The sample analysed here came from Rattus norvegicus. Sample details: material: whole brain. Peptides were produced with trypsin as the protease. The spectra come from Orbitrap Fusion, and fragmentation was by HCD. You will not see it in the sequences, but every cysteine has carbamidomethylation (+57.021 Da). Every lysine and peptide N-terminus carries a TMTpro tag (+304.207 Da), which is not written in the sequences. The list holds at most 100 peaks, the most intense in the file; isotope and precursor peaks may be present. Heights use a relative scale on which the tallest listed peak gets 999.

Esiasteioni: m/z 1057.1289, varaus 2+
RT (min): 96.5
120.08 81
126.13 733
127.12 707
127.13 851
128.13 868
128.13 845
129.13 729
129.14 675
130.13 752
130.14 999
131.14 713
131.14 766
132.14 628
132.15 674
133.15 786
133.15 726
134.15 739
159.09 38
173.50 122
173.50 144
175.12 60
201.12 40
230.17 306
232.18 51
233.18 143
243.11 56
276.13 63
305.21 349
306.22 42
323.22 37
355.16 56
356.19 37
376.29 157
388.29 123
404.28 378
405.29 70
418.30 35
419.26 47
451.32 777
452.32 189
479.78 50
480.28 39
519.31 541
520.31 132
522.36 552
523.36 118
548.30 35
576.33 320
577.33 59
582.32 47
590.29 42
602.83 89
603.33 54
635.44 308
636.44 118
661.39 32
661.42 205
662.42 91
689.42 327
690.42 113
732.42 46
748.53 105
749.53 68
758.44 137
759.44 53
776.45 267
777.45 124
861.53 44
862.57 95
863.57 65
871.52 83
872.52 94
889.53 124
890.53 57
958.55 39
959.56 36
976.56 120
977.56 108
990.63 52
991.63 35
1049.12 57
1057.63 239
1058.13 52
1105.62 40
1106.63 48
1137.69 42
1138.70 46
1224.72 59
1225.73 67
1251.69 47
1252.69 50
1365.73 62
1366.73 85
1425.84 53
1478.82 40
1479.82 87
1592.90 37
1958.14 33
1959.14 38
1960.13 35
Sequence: VDGISISFQNLLAK
Probability: 0.99
Other possibilities: none found
Mods: only the fixed ones; Elemental formula: C84[13C]14H163N19[15N]4O27; Intensity explained: 89%; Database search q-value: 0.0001; Source protein: AP-3 complex subunit delta-1 (Ap3d1, F7F0K5); Species: Rattus norvegicus
Annotation: 120.08 (Imm-F), 126.13 (reporter ion), 127.12 (reporter ion), 127.13 (reporter ion), 128.13 (reporter ion), 128.13 (reporter ion), 129.13 (reporter ion), 129.14 (reporter ion), 130.13 (reporter ion), 130.14 (reporter ion), 131.14 (reporter ion), 131.14 (reporter ion), 132.14 (reporter ion), 132.15 (reporter ion), 133.15 (reporter ion), 133.15 (reporter ion), 134.15 (reporter ion), 201.12 (internal IS), 243.11 (internal QN), 276.13 (internal FQ), 305.21 (cleaved tag), 306.22 (cleaved tag+i), 356.19 (internal QNL), 376.29 (a1), 404.28 (b1), 405.29 (b1+i), 451.32 (y1), 452.32 (y1+i), 519.31 (b2), 520.31 (b2+i), 522.36 (y2), 523.36 (y2+i), 576.33 (b3), 577.33 (b3+i), 635.44 (y3), 636.44 (y3+i), 661.42 (a4), 662.42 (a4+i), 689.42 (b4), 690.42 (b4+i), 748.53 (y4), 749.53 (y4+i), 758.44 (b5-H2O), 759.44 (b5-H2O+i), 776.45 (b5), 777.45 (b5+i), 861.53 (a6), 862.57 (y5), 863.57 (y5+i), 871.52 (b6-H2O), 889.53 (b6), 890.53 (b6+i), 958.55 (b7-H2O), 959.56 (b7-H2O+i), 976.56 (b7), 977.56 (b7+i), 990.63 (y6), 991.63 (y6+i), 1105.62 (b8-H2O), 1106.63 (b8-H2O+i), 1137.69 (y7), 1138.70 (y7+i), 1224.72 (y8), 1225.73 (y8+i), 1251.69 (b9), 1252.69 (b9+i), 1365.73 (b10), 1366.73 (b10+i), 1478.82 (b11)